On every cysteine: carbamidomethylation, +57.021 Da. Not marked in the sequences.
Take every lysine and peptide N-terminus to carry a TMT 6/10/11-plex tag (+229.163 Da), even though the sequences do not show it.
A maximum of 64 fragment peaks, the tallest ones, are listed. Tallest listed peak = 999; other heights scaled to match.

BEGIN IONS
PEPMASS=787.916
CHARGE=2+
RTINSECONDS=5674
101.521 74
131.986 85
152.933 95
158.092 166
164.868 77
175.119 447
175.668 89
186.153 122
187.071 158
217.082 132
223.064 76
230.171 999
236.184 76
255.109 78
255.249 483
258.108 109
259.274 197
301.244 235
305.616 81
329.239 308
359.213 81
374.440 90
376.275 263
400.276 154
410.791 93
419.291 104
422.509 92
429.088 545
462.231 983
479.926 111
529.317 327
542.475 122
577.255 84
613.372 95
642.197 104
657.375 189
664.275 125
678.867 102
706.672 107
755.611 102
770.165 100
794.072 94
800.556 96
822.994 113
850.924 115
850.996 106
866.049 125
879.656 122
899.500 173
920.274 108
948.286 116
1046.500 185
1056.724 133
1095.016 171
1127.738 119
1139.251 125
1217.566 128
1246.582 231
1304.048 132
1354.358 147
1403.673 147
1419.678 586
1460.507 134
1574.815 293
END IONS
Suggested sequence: VAEQELVDASER
Estimated probability: 99%
Modified residues: only the fixed ones
Molecular formula: C63[13C]4H112N17[15N]O25
Intensity explained: 41%
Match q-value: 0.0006
Observed mass: 1573.817 Da
Matched peaks:
230.171,whole tag
462.231,y4+
175.119,y1+
529.317,b3+
329.239,b1+
1574.815,parent+
301.244,a1+
1246.582,y11+
657.375,b4+
1046.500,y9+
899.500,b6+
158.092,y1-NH3+
400.276,b2+
577.255,y5+

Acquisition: Sample source (organism): Cyprinodon variegatus. Sample details: run type: fraction series; material: liver; sex: male; TMT mix: 5 ethinyl estradiol 100 ng/L pools and 5 solvent control (DMSO) pools; time: 7 days exposure. Enzymatic digestion was performed using trypsin. The mass spectrometer was LTQ Orbitrap Elite.